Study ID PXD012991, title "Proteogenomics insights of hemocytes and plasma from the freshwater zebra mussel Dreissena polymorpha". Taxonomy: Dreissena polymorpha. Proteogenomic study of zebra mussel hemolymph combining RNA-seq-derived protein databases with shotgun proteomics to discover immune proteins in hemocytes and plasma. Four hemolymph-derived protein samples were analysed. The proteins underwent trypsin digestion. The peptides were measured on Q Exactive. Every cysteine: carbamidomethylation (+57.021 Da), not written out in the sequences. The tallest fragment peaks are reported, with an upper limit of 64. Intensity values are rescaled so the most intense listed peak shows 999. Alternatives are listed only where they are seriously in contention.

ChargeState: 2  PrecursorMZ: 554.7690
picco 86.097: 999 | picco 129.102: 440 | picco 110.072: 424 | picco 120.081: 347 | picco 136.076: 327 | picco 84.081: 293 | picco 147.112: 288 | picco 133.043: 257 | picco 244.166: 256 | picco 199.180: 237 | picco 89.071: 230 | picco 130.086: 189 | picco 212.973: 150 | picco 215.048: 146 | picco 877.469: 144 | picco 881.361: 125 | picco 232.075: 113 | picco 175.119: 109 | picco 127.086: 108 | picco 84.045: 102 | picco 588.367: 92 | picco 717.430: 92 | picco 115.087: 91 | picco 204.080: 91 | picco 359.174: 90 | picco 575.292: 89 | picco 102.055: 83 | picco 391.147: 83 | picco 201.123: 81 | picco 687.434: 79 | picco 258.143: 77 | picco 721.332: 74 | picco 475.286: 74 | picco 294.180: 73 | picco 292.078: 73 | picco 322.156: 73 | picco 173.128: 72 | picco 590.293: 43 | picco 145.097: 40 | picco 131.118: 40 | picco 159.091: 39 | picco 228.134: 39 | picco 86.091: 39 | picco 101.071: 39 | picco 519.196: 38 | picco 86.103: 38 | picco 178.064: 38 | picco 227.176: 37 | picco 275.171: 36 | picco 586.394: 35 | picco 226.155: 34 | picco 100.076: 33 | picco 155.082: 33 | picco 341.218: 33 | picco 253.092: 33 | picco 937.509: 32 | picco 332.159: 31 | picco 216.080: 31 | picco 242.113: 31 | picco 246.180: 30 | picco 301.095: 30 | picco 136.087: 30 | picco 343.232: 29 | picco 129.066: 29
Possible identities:
1. ACCMVQLVK (99%)
Calculated mass: 1107.5239 Da; Error: -0.4 ppm; Neutral mass: 1107.523 Da; Residues whose order the peaks leave open: A1-C2, Q6-L7
Fragment annotation: 147.112 -> y1 | 246.180 -> y2 | 244.166 -> y4^2 | 586.394 -> y5 | 717.430 -> y6 | 877.469 -> y7 | 232.075 -> b2 | 129.102 -> y1-18 | 130.086 -> y1-17 | 204.080 -> a2 | 341.218 -> internal-VQL | 359.174 -> internal-MVQ | 391.147 -> internal-CMV | 84.045 -> Q-17 immonium | 84.081 -> K-17 immonium | 86.097 -> L/I immonium | 101.071 -> Q immonium | 133.043 -> C(cam) immonium